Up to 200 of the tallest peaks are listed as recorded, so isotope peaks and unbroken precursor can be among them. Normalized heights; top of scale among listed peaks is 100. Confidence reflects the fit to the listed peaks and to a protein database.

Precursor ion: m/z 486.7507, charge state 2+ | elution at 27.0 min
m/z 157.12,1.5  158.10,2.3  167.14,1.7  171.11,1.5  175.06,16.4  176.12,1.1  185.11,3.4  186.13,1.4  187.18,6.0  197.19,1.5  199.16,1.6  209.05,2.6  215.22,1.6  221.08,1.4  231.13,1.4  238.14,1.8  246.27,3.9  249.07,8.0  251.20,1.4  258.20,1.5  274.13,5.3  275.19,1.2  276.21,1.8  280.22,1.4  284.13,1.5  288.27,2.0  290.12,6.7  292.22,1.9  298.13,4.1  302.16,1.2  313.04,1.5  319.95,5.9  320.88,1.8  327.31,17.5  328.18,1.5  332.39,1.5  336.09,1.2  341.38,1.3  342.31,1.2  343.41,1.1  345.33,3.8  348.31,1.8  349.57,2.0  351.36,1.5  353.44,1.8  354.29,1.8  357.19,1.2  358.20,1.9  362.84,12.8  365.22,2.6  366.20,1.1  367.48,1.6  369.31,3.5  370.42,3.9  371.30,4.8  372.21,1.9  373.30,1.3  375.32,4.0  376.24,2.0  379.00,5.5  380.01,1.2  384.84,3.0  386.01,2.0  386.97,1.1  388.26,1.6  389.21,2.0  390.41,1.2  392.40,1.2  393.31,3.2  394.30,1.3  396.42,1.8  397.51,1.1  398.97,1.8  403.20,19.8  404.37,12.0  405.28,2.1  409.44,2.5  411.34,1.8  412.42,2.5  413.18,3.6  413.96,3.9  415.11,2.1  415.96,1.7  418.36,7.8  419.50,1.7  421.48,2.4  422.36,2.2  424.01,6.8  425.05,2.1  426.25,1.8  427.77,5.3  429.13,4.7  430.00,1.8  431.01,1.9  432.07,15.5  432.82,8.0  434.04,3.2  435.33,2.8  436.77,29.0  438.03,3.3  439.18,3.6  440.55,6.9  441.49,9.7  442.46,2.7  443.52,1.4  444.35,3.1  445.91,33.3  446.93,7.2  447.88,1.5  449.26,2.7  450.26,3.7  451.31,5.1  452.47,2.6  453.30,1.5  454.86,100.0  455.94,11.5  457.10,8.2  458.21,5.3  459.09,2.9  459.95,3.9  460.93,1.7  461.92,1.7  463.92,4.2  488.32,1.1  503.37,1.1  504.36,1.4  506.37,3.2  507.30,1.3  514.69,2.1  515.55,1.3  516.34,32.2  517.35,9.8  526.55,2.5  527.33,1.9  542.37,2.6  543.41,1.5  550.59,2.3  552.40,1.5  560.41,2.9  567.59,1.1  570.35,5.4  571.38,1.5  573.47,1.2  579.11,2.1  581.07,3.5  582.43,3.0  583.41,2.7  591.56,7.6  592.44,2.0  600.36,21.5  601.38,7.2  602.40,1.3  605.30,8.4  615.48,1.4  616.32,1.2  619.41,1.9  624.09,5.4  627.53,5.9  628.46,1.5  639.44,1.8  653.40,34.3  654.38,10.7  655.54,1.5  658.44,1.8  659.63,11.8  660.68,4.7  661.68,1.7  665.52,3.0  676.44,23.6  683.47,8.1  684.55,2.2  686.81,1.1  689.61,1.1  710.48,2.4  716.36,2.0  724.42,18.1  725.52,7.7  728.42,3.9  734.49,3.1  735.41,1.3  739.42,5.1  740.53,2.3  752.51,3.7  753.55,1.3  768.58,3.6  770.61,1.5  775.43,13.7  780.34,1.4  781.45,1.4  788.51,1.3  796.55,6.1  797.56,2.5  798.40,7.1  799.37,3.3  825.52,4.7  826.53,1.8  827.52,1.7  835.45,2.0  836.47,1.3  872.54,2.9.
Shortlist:
- M[+15.9949]TAHLIDR 99%
Modified residues: oxidation on M1
Theoretical neutral mass: 971.4859 Da
Mass error: +1.0 ppm
Intensity explained: 25%
Protein: Chaperone protein DnaK (dnaK, Q49539)
Location: 280-287
Protein's organism: Mesomycoplasma hyopneumoniae
Measured neutral mass: 971.487 Da
Residues whose order the peaks leave open: none
Labelled peaks:
ion	m/z
y1-NH3	158.10
y1	175.06
b2	249.07
y2	290.12
y5++	327.31
y6++	362.84
y3	403.20
b4-H2O	439.18
y4	516.34
y4 M+1	517.35
b5	570.35
b5 M+1	571.38
y5	653.40
y5 M+1	654.38
b6	683.47
b6 M+1	684.55
y6	724.42
y6 M+1	725.52
b7	798.40
b7 M+1	799.37
y7	825.52
y7 M+1	826.53

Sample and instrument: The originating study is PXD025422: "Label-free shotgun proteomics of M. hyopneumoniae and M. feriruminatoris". Species in the dataset: Mesomycoplasma hyopneumoniae 232 and Mycoplasma feriruminatoris. The sample: strain: 232; material: cells; medium: Hayflick medium without glucose with 0.5% sodium pyruvate; time: 48 h growth. Proteolytic enzyme: trypsin. Instrument: LTQ Orbitrap Velos; fragmentation: CID. Fragment tolerance: 0.5 m/z.